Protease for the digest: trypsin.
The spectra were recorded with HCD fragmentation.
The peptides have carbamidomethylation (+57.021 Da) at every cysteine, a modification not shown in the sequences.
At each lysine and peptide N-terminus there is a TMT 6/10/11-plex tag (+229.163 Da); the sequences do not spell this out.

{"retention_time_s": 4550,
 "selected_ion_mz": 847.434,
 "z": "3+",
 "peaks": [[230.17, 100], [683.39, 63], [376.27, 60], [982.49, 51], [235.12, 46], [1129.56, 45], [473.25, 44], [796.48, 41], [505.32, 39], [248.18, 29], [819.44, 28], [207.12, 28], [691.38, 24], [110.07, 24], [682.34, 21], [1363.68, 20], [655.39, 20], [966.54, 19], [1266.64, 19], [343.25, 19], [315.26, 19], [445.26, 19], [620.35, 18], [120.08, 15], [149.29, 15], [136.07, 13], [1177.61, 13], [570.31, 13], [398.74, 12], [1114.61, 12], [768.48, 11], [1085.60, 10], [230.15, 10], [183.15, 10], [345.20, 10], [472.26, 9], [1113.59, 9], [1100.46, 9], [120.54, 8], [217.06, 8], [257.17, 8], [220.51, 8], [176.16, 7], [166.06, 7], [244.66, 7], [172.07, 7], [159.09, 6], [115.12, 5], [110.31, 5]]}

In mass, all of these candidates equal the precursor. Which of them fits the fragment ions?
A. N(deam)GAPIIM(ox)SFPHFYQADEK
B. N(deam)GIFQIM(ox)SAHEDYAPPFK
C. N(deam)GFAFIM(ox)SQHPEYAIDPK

Answer A: N(deam)GAPIIM(ox)SFPHFYQADEK. A count of matched b and y ions gives 16 for A, 2 for B and 2 for C.

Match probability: 0.98
Fragment assignments:
230.17  cleaved tag
683.39  b5
376.27  y1
982.49  y6
235.12  internal PH
1129.56  y7
473.25  b3
796.48  b6
505.32  y2
819.44  y5
207.12  internal PH-28
691.38  y4
110.07  immonium H
682.34  y9^2
1363.68  y9
966.54  b8-64
1266.64  y8
445.26  a3
620.35  y3
120.08  immonium F
136.07  immonium Y
1177.61  b9
570.31  b4
768.48  a6
345.20  b1